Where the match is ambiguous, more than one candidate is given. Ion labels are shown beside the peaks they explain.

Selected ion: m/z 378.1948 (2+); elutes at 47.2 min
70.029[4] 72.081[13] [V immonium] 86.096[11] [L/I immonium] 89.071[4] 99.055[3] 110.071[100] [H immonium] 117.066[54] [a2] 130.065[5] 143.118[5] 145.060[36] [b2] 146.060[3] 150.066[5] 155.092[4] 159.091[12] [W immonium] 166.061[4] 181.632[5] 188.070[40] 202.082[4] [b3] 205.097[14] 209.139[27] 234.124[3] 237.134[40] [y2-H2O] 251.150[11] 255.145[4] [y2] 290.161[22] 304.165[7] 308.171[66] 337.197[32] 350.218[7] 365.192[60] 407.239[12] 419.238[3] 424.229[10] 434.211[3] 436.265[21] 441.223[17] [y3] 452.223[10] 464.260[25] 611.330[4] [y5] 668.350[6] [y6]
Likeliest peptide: SGGLWVH
Certainty: 60%
Measured neutral mass: 754.375 Da

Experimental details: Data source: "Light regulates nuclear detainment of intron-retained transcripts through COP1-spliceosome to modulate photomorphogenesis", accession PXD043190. The biological source of the sample is Arabidopsis thaliana. The sample: genotype: DCS2 overexpression (YFP tag); treatment: immunoprecipitation bait DCS2 (YFP tag). The enzyme used for digestion was trypsin. The mass spectrometer used was Orbitrap Fusion, with HCD as the fragmentation method.